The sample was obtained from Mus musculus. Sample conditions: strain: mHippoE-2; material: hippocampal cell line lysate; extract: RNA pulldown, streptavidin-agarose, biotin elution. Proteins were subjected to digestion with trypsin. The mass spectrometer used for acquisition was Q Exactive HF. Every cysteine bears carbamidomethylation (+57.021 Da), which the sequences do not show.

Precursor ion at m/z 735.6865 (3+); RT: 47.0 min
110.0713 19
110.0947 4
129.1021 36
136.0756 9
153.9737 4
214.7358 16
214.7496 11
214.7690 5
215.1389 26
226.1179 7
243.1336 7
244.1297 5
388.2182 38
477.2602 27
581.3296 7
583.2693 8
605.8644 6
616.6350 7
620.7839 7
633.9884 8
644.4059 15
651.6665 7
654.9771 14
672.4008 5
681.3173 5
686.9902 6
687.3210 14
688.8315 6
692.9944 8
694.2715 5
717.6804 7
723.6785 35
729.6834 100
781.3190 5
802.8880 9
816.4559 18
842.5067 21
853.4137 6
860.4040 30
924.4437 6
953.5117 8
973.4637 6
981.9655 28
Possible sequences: {"ELDKDLDEYMHGDKKPGSK": "high"}
Calculated monoisotopic mass: 2204.0419 Da | Precursor error: -1.9 ppm | Share of listed intensity explained: 68% | From protein: Phosphorylated adapter RNA export protein (Phax, Q9JJT9) | Protein positions: 161-179 | Taxon: Mus musculus | Order taken from the database: E1-L2, L6-D7, E8-M10, G12-D13, P16-K19
Fragment annotation: 388.2182 is y4, 644.4059 is y6, 816.4559 is y8, 953.5117 is y9, 477.2602 is y9++, 688.8315 is y12++, 802.8880 is y14++, 860.4040 is y15++, 924.4437 is y16++, 616.6350 is y16+++, 981.9655 is y17++, 654.9771 is y17+++, 243.1336 is b2, 781.3190 is b13++, 129.1021 is y1-H2O, 583.2693 is b5-H2O, 215.1389 is a2, 729.6834 is parent-H2O+++, 244.1297 is internal-DK, 110.0713 is immonium H, 136.0756 is immonium Y